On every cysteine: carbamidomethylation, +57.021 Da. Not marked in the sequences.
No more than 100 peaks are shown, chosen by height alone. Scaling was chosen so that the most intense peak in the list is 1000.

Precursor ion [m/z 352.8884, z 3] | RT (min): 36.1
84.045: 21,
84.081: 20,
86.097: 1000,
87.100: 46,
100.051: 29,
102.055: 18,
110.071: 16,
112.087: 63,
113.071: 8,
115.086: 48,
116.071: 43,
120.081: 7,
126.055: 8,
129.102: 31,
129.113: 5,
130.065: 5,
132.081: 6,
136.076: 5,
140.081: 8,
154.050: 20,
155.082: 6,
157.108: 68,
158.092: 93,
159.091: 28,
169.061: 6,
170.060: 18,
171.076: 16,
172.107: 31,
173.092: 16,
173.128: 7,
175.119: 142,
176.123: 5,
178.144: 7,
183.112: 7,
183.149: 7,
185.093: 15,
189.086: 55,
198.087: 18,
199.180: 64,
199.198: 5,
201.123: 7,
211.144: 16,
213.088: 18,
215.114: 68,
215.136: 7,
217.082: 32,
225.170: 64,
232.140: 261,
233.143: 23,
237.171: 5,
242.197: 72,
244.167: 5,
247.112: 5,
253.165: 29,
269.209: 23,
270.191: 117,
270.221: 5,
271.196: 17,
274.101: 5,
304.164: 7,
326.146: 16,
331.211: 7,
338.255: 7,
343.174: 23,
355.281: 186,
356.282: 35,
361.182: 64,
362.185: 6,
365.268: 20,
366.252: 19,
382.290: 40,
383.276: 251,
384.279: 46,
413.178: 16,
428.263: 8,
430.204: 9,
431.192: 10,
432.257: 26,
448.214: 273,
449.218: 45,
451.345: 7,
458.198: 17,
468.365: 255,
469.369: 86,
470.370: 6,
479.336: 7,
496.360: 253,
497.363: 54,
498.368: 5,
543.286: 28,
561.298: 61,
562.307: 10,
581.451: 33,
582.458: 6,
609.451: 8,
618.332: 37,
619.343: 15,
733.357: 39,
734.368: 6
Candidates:
  RIILLSEGR, probability 99%
Modifications: none
Calculated monoisotopic mass: 1055.6451 Da
Mass error: -1.7 ppm
Intensity explained: 81%
Cleavages seen: 7 of 8
Measured neutral mass: 1055.643 Da
Fragment assignments:
- immonium E-18, 84.045
- immonium L/I, 86.097
- immonium L/I M+1, 87.100
- immonium E, 102.055
- immonium R-17, 112.087
- a1, 129.113
- y1-18, 157.108
- y1-17, 158.092
- LS-28 internal, 173.128
- y1, 175.119
- y1 M+1, 176.123
- LS-18 internal, 183.112
- SE-28 internal, 189.086
- LS internal, 201.123
- y2-17, 215.114
- SE internal, 217.082
- y2, 232.140
- y2 M+1, 233.143
- a2, 242.197
- b2-17, 253.165
- b2, 270.191
- b2 M+1, 271.196
- SEG internal, 274.101
- y3-18, 343.174
- a3, 355.281
- a3 M+1, 356.282
- y3, 361.182
- y3 M+1, 362.185
- b3-18, 365.268
- b3-17, 366.252
- b3, 383.276
- b3 M+1, 384.279
- y4-18, 430.204
- y4-17, 431.192
- y4, 448.214
- y4 M+1, 449.218
- a4, 468.365
- a4 M+1, 469.369
- a4 M+2, 470.370
- b4-17, 479.336
- b4, 496.360
- b4 M+1, 497.363
- b4 M+2, 498.368
- y5-18, 543.286
- y5, 561.298

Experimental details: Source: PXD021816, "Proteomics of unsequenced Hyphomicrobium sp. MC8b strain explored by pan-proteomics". The biological source of the sample is Hyphomicrobium sp. MC8b. Differential label-free shotgun proteomics of the unsequenced dichloromethane-degrading bacterium Hyphomicrobium sp. MC8b grown with dichloromethane or methanol as sole carbon source (five biological replicates each in the study), searched against a pan-proteome database of 13 Hyphomicrobium genomes. The aim was to identify proteins needed for dichloromethane degradation, notably the DcmA dehalogenase. Peptides were generated by digestion with trypsin. Measured on Q Exactive HF.